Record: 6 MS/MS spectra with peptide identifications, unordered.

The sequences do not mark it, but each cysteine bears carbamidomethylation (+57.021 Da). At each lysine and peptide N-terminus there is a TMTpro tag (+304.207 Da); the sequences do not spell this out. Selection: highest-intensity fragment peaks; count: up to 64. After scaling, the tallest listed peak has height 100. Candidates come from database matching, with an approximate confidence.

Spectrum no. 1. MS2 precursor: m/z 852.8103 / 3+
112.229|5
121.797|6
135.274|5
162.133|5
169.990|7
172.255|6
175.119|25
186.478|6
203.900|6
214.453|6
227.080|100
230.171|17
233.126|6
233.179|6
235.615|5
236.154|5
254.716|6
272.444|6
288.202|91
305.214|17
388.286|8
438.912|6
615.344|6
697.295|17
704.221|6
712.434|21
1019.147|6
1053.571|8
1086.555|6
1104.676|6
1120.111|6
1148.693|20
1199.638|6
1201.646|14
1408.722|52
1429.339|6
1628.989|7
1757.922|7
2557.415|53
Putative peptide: FYTKPPQCVDIPVDLR
ID confidence: fairly confident
Other candidates: -
Formula: C105[13C]14H188N24[15N]4O31S | Calculated mass: 2555.4067 Da | Cleavages seen: 6 of 15 | Species: Rattus norvegicus
Peak labels:
m/z 175.12: y1
m/z 288.20: y2
m/z 305.21: whole tag
m/z 615.34: b2
m/z 697.30: int. PPQCVD
m/z 712.43: y6
m/z 1086.56: y9
m/z 1148.69: b4
m/z 1408.72: y12

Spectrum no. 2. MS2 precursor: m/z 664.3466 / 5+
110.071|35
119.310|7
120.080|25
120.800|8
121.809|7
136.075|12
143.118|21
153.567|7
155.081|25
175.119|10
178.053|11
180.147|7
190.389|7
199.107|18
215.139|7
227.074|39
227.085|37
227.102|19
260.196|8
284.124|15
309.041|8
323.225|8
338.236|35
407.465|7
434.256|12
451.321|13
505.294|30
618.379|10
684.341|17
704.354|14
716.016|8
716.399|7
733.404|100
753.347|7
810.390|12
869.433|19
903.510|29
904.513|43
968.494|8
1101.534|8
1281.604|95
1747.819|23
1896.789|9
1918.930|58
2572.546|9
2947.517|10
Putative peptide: EALDLGITGPEGIEISHPEELEAEATHR
ID confidence: fairly confident
Other candidates: -
Formula: C137[13C]7H230N36[15N]2O51 | Calculated mass: 3316.6748 Da | Cleavages seen: 10 of 27 | Species: Rattus norvegicus
Peak labels:
m/z 110.07: immonium H
m/z 175.12: y1
m/z 284.12: int. GPE
m/z 434.26: b1
m/z 505.29: b2
m/z 618.38: b3
m/z 684.34: y6
m/z 733.40: b4
m/z 753.35: y13++
m/z 903.51: b6
m/z 1281.60: y11
m/z 1747.82: y15

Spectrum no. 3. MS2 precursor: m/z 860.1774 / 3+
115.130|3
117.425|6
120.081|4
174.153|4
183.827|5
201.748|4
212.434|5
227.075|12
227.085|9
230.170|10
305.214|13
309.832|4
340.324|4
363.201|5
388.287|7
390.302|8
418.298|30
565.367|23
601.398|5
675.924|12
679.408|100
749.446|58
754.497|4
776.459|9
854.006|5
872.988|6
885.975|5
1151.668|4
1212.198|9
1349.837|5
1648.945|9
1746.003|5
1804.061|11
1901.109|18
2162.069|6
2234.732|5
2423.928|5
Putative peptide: LFNPPPASTPAKPSNK
ID confidence: fairly confident
Other candidates: -
Formula: C100[13C]21H195N23[15N]6O31 | Calculated mass: 2577.5100 Da | Cleavages seen: 6 of 15
Peak labels:
m/z 120.08: immonium F
m/z 305.21: whole tag
m/z 363.20: int. PPPA
m/z 390.30: a1
m/z 418.30: b1
m/z 565.37: b2
m/z 601.40: int. PAK
m/z 679.41: b3
m/z 749.45: y4
m/z 776.46: b4
m/z 1349.84: y7

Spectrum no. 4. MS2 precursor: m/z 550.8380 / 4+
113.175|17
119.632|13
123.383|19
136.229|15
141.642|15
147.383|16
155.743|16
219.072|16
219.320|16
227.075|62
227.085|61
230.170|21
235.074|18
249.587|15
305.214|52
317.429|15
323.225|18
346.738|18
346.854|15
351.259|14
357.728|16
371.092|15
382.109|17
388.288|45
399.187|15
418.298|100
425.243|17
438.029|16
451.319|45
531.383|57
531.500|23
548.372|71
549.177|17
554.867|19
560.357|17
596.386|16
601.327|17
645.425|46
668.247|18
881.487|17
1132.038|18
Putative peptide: LINSM[+15.9949]NVQKPK
ID confidence: confident
Other candidates: -
Formula: C79[13C]21H173N19[15N]6O26S | Calculated mass: 2199.3231 Da | Cleavages seen: 6 of 10 | Species: Rattus norvegicus
Peak labels:
m/z 305.21: whole tag
m/z 418.30: b1
m/z 451.32: y1
m/z 531.38: b2
m/z 548.37: y2
m/z 554.87: y4++
m/z 645.43: b3

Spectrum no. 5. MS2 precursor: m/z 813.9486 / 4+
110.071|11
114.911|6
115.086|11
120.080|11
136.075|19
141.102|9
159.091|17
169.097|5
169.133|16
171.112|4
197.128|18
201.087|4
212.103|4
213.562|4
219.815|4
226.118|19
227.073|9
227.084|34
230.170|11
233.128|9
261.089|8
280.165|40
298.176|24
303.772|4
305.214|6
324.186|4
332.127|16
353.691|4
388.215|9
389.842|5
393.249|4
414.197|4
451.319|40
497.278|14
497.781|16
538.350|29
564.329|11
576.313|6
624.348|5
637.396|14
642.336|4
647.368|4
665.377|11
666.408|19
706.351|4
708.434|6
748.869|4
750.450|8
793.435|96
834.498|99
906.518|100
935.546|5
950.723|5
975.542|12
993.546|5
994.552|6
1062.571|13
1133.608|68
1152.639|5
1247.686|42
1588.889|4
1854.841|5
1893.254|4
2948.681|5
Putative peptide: TASTQISSAMEALPVTLPQSTPAQSK
ID confidence: fairly confident
Other candidates: -
Formula: C128[13C]14H240N32[15N]4O47S | Calculated mass: 3251.7568 Da | Cleavages seen: 11 of 25
Peak labels:
m/z 141.10: int. PA-CO
m/z 169.10: int. PA
m/z 169.13: int. PV-CO
m/z 197.13: int. PV
m/z 201.09: int. EA
m/z 226.12: int. PQ
m/z 261.09: int. ME
m/z 280.17: int. PVT-H2O
m/z 298.18: int. PVT
m/z 305.21: whole tag
m/z 332.13: int. AME
m/z 414.20: int. PQST
m/z 451.32: y1
m/z 538.35: y2
m/z 564.33: b3
m/z 624.35: y9++
m/z 647.37: b4-H2O
m/z 665.38: b4
m/z 666.41: y3
m/z 793.44: b5
m/z 834.50: y5
m/z 906.52: b6
m/z 935.55: y6
m/z 975.54: b7-H2O
m/z 993.55: b7
m/z 994.55: b7 13C
m/z 1062.57: b8-H2O
m/z 1133.61: b9-H2O
m/z 1247.69: y9

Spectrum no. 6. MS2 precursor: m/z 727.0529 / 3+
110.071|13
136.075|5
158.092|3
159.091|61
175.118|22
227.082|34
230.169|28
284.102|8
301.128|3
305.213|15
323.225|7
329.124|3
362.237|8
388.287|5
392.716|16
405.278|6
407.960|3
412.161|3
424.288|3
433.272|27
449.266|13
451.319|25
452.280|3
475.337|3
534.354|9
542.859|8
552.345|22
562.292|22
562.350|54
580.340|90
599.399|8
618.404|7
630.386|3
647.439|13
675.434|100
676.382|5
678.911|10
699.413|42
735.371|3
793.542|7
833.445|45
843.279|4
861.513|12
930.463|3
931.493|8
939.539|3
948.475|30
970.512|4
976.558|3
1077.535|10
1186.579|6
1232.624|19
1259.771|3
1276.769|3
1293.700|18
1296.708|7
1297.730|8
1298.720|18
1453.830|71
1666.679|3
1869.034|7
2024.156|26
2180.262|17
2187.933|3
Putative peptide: GSLLWNQQDGTLSATQR
ID confidence: confident
Other candidates: -
Formula: C87[13C]7H152N26[15N]2O31 | Calculated mass: 2178.1354 Da | Cleavages seen: 9 of 16 | Species: Rattus norvegicus
Peak labels:
m/z 158.09: y1-NH3
m/z 159.09: immonium W
m/z 175.12: y1
m/z 305.21: whole tag
m/z 362.24: b1
m/z 449.27: b2
m/z 534.35: a3
m/z 562.29: y5
m/z 562.35: b3
m/z 647.44: a4
m/z 675.43: b4
m/z 833.45: y8
m/z 861.51: b5
m/z 930.46: y9-H2O
m/z 948.48: y9
m/z 1186.58: y11-H2O

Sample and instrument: The sample was sourced from Rattus norvegicus. Photo-proximity labeling with antibody-conjugated flavin photocatalysts was used in live primary rat neurons to biotinylate and recover proteins near the GluA1 subunit of AMPA receptors. Enriched proteins were quantified by TMT multiplexed proteomics to find interactors, leading to a calcium sensor involved in homeostatic plasticity. The enzyme used for digestion was trypsin. For these measurements the instrument was Orbitrap Exploris 480. Charge deconvolution was applied to those fragments whose charge was readable.